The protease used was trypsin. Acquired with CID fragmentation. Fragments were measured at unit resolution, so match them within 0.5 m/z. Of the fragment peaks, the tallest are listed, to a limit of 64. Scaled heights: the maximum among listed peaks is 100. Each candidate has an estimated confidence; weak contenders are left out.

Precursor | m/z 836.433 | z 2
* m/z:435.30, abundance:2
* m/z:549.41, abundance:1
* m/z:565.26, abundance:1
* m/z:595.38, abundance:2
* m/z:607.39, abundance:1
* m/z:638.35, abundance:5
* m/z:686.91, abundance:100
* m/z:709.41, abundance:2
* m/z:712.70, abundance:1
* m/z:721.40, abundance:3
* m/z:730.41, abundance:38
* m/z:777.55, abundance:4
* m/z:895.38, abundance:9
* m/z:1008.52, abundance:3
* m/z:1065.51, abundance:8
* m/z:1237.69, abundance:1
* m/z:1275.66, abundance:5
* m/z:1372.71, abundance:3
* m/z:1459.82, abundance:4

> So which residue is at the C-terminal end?
Arginine, written R.

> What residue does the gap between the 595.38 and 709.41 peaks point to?
Gap of 114.03 observed, consistent with residue mass 114.04 for asparagine (N).

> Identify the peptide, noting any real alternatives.
VISPPLGLGENC[Carbamidomethyl]PYR
Reliability: 0.99

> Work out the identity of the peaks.
y3+ at 435.30, y4+ at 595.38, y5+ at 709.41, y7+ at 895.38, y8+ at 1008.52, y9+ at 1065.51, y11+ at 1275.66, y11++ at 638.35, y12+ at 1372.71, y12++ at 686.91, y13+ at 1459.82, y13++ at 730.41, b6+ at 607.39, b8+ at 777.55, b12+ at 1237.69, y13-H2O++ at 721.40

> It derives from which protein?
Calcium channel, voltage-dependent, R type, alpha 1E subunit (Cacna1e, A0A2I3BPS0, Mus musculus), residues 57 to 71 (other genes whose proteins hold it: 1).

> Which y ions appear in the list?
y3, y4, y5, y7, y8, y9, y11, y12 and y13.

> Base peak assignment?
m/z 686.91 is assigned as y12++, that is, the last 12 residues (PPLGLGENCPYR), charge 2+.